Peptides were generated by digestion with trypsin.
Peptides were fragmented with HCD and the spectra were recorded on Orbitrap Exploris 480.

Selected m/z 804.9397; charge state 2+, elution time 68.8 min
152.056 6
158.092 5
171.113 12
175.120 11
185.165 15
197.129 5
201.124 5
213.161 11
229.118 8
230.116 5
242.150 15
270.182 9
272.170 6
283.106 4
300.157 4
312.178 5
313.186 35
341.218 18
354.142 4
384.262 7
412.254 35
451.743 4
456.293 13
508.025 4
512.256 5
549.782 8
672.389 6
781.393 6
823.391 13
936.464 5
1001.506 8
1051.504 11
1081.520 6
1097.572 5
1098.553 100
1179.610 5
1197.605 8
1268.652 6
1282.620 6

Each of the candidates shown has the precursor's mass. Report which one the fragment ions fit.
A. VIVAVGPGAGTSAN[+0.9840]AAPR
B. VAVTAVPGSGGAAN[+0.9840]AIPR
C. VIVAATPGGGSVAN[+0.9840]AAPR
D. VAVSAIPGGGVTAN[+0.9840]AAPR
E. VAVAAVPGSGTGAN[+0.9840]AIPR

E, i.e. VAVAAVPGSGTGAN[+0.9840]AIPR.

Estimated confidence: 0.95
Peak labels: y1-NH3 at 158.092; b2 at 171.113; y1 at 175.120; int(VP) at 197.129; int(AVA) at 242.150; b3 at 270.182; y2 at 272.170; int(N[+0.9840]AI) at 300.157; int(AVAA) at 313.186; b4 at 341.218; a5 at 384.262; b5 at 412.254; y4 at 456.293; y12^2 at 549.782; y11 at 1001.506; y12-NH3 at 1081.520; y12 at 1098.553; y13-H2O at 1179.610; y13 at 1197.605; y14 at 1268.652